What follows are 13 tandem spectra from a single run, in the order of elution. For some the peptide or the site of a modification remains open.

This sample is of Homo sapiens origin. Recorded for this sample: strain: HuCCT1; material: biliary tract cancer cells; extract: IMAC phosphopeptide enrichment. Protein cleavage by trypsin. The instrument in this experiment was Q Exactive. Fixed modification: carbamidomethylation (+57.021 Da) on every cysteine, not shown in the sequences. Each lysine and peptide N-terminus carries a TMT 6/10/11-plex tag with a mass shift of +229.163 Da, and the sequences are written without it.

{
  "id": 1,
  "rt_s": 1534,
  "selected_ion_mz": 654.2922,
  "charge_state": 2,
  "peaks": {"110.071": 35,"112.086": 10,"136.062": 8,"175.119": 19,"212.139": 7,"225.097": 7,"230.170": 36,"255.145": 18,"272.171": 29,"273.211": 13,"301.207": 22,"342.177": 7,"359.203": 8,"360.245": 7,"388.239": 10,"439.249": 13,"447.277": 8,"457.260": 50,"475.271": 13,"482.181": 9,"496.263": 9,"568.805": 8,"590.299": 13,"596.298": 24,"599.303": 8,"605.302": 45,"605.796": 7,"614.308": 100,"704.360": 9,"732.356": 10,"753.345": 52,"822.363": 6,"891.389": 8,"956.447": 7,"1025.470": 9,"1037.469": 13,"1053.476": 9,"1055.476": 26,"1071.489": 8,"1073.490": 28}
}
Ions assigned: y1 +R (175.119) | y2 +P (272.171) | y3 +S (359.203) | y4 +H (496.263) | y6 +PC (753.345) | b1 +A (301.207) | b2 +S (388.239) | y2-NH3 (255.145) | y3-NH3 (342.177) | y7-H3PO4 (822.363) | b3-H3PO4 (457.260) | a1 (273.211) | a2 (360.245) | prec-H3PO4 2+ (605.302) | int HS (225.097) | int PCHS (482.181) | immonium H (110.071) | immonium R-NH3 (112.086) | whole tag (230.170)
Best candidate: ASS[+79.9663]PCHSPR - 99%
Modifications: phosphorylation on S3

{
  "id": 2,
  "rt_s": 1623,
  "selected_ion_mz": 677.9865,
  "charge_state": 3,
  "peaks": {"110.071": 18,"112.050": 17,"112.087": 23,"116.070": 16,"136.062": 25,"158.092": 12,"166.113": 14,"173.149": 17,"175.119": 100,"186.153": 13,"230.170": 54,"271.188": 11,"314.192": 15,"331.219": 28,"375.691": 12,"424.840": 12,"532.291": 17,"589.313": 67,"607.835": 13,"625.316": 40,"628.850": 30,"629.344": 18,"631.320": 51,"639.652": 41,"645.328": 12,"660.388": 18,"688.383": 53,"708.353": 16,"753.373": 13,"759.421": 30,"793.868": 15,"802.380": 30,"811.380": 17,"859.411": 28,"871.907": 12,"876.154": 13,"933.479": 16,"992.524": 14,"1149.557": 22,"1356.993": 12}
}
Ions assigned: y1 +R (175.119) | y2 2+ +R (166.113) | b1 +T (331.219) | b4 +GSG (532.291) | b5 +G (589.313) | b6 +V (688.383) | b7 +A (759.421) | b9 +SS (933.479) | b11 +SE (1149.557) | y1-NH3 (158.092) | y2-NH3 (314.192) | b15-H3PO4 2+ (802.380) | a6 (660.388) | prec-H3PO4 3+ (645.328) | immonium R-NH3 (112.087) | whole tag (230.170)
Best candidate: TGSGGVASSSES[+79.9663]NRDRR - 60%; else TGSGGVASSS[+79.9663]ESNRDRR - 20%; else TGSGGVASS[+79.9663]SESNRDRR - 10%; else TGSGGVAS[+79.9663]SSESNRDRR - 5%
The site of the modification is ambiguous.

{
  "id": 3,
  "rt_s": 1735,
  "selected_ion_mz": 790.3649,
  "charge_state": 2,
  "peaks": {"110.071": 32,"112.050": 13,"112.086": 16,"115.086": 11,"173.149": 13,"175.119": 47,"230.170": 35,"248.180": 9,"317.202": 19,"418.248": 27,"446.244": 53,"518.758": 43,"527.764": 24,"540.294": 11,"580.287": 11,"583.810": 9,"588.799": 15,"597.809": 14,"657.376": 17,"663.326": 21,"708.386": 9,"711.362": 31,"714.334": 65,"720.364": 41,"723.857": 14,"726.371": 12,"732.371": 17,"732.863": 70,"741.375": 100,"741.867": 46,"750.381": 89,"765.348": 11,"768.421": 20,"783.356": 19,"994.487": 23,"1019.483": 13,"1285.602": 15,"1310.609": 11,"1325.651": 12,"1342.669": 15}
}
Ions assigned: y1 +R (175.119) | y6 (714.334) | b1 +S (317.202) | b2 +E (446.244) | y7-H3PO4 (783.356) | y9-H3PO4 2+ (518.758) | b5-H3PO4 (768.421) | b9-H3PO4 2+ (588.799) | a2 (418.248) | prec-H3PO4 2+ (741.375) | immonium H (110.071) | immonium R-NH3 (112.086) | whole tag (230.170)
Best candidate: SEPRS[+79.9663]PSHSMR - 99%
Modifications: phosphorylation on S5

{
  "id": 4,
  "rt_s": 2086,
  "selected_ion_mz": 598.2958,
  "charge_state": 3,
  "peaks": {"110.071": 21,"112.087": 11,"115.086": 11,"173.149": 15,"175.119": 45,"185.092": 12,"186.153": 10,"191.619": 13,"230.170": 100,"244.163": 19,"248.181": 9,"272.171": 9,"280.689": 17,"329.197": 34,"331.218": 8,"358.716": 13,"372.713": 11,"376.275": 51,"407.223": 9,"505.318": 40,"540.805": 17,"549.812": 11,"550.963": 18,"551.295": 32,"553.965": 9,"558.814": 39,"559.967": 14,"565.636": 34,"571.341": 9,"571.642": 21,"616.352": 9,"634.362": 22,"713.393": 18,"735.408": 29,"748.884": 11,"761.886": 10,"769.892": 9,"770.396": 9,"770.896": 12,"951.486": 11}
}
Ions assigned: y1 +K (376.275) | y2 +E (505.318) | y3 +E (634.362) | y4 +T (735.408) | y6 +SE (951.486) | b1 +T (331.218) | b2 2+ +R (244.163) | y3-H2O (616.352) | b3-NH3 (571.341) | b4-H3PO4 2+ (329.197) | b5-H3PO4 2+ (372.713) | prec-H3PO4 3+ (565.636) | immonium R-NH3 (112.087) | whole tag (230.170)
Best candidate: TRTS[+79.9663]SSETEEK - 80%; else TRT[+79.9663]SSSETEEK - 10%; else TRTSS[+79.9663]SETEEK - 10%
The site of the modification is ambiguous.

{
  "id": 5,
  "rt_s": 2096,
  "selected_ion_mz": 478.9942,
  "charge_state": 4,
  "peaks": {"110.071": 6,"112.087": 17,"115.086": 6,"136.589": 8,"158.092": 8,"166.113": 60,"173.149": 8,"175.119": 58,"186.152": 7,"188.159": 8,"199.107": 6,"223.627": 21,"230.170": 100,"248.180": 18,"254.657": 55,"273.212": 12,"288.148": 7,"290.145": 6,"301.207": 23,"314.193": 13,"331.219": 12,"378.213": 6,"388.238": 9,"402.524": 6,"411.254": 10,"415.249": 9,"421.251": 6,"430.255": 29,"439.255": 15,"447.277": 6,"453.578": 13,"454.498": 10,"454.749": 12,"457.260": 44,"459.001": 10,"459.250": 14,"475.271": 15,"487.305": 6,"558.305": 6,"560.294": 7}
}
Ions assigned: y1 +R (175.119) | y2 +R (331.219) | y2 2+ (166.113) | y3 2+ +D (223.627) | y4 2+ +E (288.148) | y7 3+ +KAE (378.213) | y9 3+ +PE (453.578) | b1 +A (301.207) | b2 +S (388.238) | y1-NH3 (158.092) | y2-NH3 (314.193) | y7-NH3 2+ (558.305) | b3-H3PO4 (457.260) | a1 (273.212) | prec-H3PO4 4+ (454.498) | int EK (487.305) | immonium R-NH3 (112.087) | whole tag (230.170) | prec-H3PO4 4+ isotope (454.749)
Best candidate: ASS[+79.9663]PEKAEEDRR - 98%
Modifications: phosphorylation on S3

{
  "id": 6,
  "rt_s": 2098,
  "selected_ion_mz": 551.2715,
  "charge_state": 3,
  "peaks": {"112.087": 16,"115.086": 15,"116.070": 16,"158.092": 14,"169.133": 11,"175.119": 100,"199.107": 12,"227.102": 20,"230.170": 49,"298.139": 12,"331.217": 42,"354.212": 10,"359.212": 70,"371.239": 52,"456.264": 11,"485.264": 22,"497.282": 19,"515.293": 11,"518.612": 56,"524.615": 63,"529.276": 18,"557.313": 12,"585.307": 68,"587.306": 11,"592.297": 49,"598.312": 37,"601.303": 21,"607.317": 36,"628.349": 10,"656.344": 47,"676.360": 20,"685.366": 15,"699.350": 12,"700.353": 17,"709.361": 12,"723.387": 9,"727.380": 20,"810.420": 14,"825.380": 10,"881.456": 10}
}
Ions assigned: y1 +R (175.119) | y3 +PV (371.239) | b1 +E (359.212) | b2 +P (456.264) | b3 +E (585.307) | b4 +A (656.344) | b5 +A (727.380) | b8 2+ +SSR (529.276) | y1-NH3 (158.092) | y3-NH3 (354.212) | y5-H3PO4 (497.282) | y10-H3PO4 2+ (485.264) | y12-H3PO4 2+ (598.312) | b10-H3PO4 2+ (592.297) | a1 (331.217) | a3 (557.313) | a4 (628.349) | prec-H3PO4 3+ (518.612) | int PE-CO (199.107) | int PE (227.102) | int PEA (298.139) | immonium R-NH3 (112.087) | whole tag (230.170)
Best candidate: EPEAASSRGS[+79.9663]PVR - 90%
Modifications: phosphorylation on S10

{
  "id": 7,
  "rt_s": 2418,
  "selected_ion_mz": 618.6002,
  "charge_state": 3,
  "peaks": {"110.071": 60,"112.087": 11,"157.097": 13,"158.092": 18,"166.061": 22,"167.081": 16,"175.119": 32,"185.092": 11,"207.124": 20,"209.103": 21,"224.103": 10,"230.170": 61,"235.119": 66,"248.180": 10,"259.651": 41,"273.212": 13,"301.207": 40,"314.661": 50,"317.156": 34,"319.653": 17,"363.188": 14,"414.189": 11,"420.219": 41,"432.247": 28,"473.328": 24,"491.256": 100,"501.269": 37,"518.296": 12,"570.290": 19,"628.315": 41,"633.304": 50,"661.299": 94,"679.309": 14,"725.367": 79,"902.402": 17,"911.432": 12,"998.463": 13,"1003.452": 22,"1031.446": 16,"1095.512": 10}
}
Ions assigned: y1 +R (175.119) | y4 +STG (420.219) | y5 +A (491.256) | y6 +H (628.315) | y6 2+ (314.661) | y7 +P (725.367) | y7 2+ (363.188) | y9 +GE (911.432) | y10 +S (998.463) | y11 +P (1095.512) | b1 +A (301.207) | b2 +M (432.247) | y1-NH3 (158.092) | b3-H3PO4 (501.269) | b4-H3PO4 (661.299) | b7-H3PO4 (902.402) | b8-H3PO4 (1031.446) | a1 (273.212) | int PS-CO (157.097) | int PS-H2O (167.081) | int PS (185.092) | int PH-CO (207.124) | int HA (209.103) | int PH (235.119) | immonium H (110.071) | immonium R-NH3 (112.087) | whole tag (230.170)
Best candidate: AMS[+79.9663]CPSGEPHASTGR - 98%
Modifications: phosphorylation on S3

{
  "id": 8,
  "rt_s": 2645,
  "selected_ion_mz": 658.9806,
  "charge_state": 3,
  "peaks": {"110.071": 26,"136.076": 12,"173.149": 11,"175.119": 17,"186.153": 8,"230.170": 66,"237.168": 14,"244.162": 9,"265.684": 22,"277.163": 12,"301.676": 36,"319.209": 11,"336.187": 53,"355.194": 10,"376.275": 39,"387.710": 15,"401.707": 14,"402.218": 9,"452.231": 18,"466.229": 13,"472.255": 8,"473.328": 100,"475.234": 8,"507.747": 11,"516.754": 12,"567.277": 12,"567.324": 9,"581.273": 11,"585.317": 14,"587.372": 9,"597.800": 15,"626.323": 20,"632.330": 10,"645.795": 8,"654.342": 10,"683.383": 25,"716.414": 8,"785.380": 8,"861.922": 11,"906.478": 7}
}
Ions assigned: y1 +K (376.275) | y2 +P (473.328) | y2 2+ (237.168) | y3 +N (587.372) | y4 +E (716.414) | b2 2+ +TR (244.162) | b3 2+ +D (301.676) | b3-NH3 (585.317) | b4-H3PO4 2+ (336.187) | b5-H3PO4 2+ (401.707) | b6-H3PO4 2+ (466.229) | b7-H3PO4 2+ (516.754) | b8-H3PO4 2+ (581.273) | b9-H3PO4 2+ (645.795) | prec-H3PO4 3+ (626.323) | whole tag (230.170)
Best candidate: TRDS[+79.9663]METEENPK - 99%
Modifications: phosphorylation on S4

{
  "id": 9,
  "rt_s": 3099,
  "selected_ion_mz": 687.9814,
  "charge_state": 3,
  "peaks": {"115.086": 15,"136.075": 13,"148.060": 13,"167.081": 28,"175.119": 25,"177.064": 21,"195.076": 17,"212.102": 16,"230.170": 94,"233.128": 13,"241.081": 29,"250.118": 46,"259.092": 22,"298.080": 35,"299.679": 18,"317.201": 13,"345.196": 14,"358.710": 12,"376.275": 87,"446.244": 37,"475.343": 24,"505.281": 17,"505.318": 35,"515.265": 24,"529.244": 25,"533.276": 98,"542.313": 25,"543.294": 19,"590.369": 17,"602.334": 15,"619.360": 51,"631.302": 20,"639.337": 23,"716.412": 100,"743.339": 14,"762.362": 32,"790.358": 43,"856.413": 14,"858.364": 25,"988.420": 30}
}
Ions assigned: y1 +K (376.275) | y2 +E (505.318) | y3 +N (619.360) | y4 +P (716.412) | y4 2+ (358.710) | b1 +S (317.201) | b2 +E (446.244) | b3 +S (533.276) | b5 +PC (790.358) | y3-NH3 (602.334) | b3-H2O (515.265) | b7-H3PO4 (988.420) | a3 (505.281) | a5 (762.362) | int PN (212.102) | immonium Y (136.075) | whole tag (230.170)
Best candidate: SESPCES[+79.9663]PYPNEK - 98%
Modifications: phosphorylation on S7

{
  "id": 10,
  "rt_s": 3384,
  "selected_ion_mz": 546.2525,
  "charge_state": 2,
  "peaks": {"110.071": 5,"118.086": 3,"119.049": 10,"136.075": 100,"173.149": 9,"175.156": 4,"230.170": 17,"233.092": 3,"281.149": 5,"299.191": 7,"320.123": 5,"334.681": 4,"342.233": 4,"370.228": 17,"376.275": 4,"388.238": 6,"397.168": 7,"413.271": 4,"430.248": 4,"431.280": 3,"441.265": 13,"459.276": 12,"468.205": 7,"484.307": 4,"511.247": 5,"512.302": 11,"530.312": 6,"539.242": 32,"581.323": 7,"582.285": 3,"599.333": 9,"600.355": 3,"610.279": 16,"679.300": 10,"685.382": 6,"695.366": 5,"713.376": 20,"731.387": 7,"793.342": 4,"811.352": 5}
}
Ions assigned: y1 +V (118.086) | y2 +Y (281.149) | b1 +S[+79.9663] (397.168) | b2 +A (468.205) | b3 +A (539.242) | b4 +A (610.279) | b6 +SN (811.352) | b2-H3PO4 (370.228) | b3-H3PO4 (441.265) | b4-H3PO4 (512.302) | b5-H3PO4 (599.333) | b5-H2O (679.300) | b6-H3PO4 (713.376) | b6-H2O (793.342) | a3 (511.247) | a4 (582.285) | immonium Y (136.075) | whole tag (230.170)
Best candidate: S[+79.9663]AAASNYV - 99%
Modifications: phosphorylation on S1

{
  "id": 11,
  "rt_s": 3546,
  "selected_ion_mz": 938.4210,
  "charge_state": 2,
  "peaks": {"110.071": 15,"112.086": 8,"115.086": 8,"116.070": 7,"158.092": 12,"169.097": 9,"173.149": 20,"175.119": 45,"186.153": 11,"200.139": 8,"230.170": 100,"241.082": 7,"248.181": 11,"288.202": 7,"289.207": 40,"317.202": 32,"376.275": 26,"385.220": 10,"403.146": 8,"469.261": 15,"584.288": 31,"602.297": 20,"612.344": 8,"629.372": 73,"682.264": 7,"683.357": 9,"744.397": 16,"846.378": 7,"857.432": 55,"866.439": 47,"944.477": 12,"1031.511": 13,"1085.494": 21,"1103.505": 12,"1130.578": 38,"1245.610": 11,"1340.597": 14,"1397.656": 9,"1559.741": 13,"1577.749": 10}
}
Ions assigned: y1 +R (175.119) | y2 +L (288.202) | y5 +VQN (629.372) | y6 +D (744.397) | y8 +AE (944.477) | y9 +S (1031.511) | y10 +V (1130.578) | y11 +D (1245.610) | b1 +S (317.202) | y1-NH3 (158.092) | y3-NH3 (385.220) | y5-NH3 (612.344) | b4-CH4SO (682.264) | a1 (289.207) | int SAED (403.146) | immonium R-NH3 (112.086) | whole tag (230.170)
Best candidate: SM[+15.9949]S[+79.9663]DVSAEDVQNLR - 98%
Modifications: oxidation on M2 and phosphorylation on S3

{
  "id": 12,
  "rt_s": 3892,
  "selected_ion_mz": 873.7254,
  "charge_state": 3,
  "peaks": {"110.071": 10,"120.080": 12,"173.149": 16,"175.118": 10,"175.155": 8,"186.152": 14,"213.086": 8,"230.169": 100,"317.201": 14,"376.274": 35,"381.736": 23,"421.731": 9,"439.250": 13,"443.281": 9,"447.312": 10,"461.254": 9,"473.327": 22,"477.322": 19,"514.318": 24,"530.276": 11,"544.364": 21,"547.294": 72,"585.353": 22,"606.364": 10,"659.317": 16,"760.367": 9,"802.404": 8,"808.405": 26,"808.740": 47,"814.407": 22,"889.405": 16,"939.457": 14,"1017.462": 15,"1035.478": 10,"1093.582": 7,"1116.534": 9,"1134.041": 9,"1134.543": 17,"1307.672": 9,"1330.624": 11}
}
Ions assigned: y1 +K (376.274) | y2 +T (477.322) | y3 +E (606.364) | y4 2+ +R (381.736) | y5 2+ +D (439.250) | b1 +S (317.201) | b3 +SG (461.254) | y7-H3PO4 (1093.582) | y7-H3PO4 2+ (547.294) | y9-H3PO4 (1307.672) | b4-H3PO4 (530.276) | b5-H3PO4 (659.317) | b6-H3PO4 (760.367) | b7-H3PO4 (889.405) | b8-H3PO4 (1017.462) | b9-H3PO4 (1116.534) | b11-H3PO4 (1330.624) | immonium F (120.080) | whole tag (230.169)
Best candidate: SSGS[+79.9663]ETEQVVDFS[+79.9663]DRETK - 75%; else SSGSET[+79.9663]EQVVDFS[+79.9663]DRETK - 20%
The site of the modification is ambiguous.

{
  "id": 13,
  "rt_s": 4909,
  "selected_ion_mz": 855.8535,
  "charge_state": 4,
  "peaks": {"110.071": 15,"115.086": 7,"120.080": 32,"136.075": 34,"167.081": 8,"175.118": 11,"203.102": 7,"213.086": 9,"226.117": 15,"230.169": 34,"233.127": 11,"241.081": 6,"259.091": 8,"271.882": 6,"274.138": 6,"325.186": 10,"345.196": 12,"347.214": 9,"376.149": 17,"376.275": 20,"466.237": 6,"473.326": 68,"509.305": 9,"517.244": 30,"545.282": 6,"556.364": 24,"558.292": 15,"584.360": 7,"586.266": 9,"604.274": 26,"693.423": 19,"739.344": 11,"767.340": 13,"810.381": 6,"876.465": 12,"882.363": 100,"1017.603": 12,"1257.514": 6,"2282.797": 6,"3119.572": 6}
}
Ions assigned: y1 +K (376.275) | y2 +P (473.326) | y7 2+ (558.292) | b1 +D (345.196) | b3 +GD (517.244) | b4 +S (604.274) | b5 +Y (767.340) | b6 +D (882.363) | b9 +PYD (1257.514) | y3-H3PO4 (556.364) | y4-H3PO4 (693.423) | y4-H3PO4 2+ (347.214) | y7-H3PO4 (1017.603) | y7-H3PO4 2+ (509.305) | b4-H2O (586.266) | a5 (739.344) | int DP (213.086) | int PQ (226.117) | int EE-H2O (241.081) | int EE (259.091) | int PQV (325.186) | int YDP (376.149) | immonium H (110.071) | immonium F (120.080) | immonium Y (136.075) | whole tag (230.169)
Best candidate: DGDSYDPYDFS[+79.9663]DTEEEMPQVHT[+79.9663]PK - 50%; else DGDSYDPYDFSDT[+79.9663]EEEMPQVHT[+79.9663]PK - 35%
The site of the modification is ambiguous.